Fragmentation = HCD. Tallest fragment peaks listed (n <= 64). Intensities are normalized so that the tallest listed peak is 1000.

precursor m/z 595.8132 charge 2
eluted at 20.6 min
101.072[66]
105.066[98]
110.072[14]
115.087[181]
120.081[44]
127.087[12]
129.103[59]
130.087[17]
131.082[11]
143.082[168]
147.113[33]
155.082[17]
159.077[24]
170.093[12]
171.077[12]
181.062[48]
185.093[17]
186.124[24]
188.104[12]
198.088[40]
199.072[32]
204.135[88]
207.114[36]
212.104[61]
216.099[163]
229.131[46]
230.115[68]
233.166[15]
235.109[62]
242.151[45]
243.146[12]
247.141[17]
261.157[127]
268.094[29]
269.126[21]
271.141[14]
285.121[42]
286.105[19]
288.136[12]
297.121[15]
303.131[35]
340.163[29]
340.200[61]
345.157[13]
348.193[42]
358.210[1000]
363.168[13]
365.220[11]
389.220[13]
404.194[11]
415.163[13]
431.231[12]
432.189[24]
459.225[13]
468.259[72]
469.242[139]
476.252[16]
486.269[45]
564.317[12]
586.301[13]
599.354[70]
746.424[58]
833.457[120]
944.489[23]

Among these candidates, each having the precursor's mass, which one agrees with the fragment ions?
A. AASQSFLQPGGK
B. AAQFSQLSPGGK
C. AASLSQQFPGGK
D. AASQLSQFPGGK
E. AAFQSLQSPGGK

Candidate A. Compare the matched b and y ions: 10 for A, 6 for B, 6 for C, 7 for D and 5 for E.

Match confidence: 99%
Marked peaks:
| m/z | ion |
|---|---|
| 358.210 | y4 |
| 115.087 | a2 |
| 143.082 | b2 |
| 216.099 | SQ internal |
| 469.242 | y5-NH3 |
| 261.157 | y3 |
| 833.457 | y8 |
| 204.135 | y2 |
| 599.354 | y6 |
| 230.115 | b3 |
| 101.072 | imm Q |
| 235.109 | SF internal |
| 340.200 | y4-H2O |
| 212.104 | b3-H2O |
| 129.103 | y1-H2O |
| 746.424 | y7 |
| 242.151 | LQ internal |
| 486.269 | y5 |
| 120.081 | imm F |
| 285.121 | SQS-H2O internal |
| 348.193 | SFL internal |
| 198.088 | SQ-H2O internal |
| 207.114 | SF-CO internal |
| 303.131 | SQS internal |
| 147.113 | y1 |
| 340.163 | b4-H2O |
| 186.124 | y2-H2O |
| 159.077 | AS internal |
| 944.489 | y9-NH3 |
| 130.087 | y1-NH3 |
| 155.082 | PG internal |
| 476.252 | QSFL internal |
| 363.168 | QSF internal |
| 345.157 | QSF-H2O internal |
| 389.220 | FLQ internal |
| 243.146 | y3-H2O |
| 188.104 | SQ-CO internal |
| 127.087 | PG-CO internal |
| 131.082 | AS-CO internal |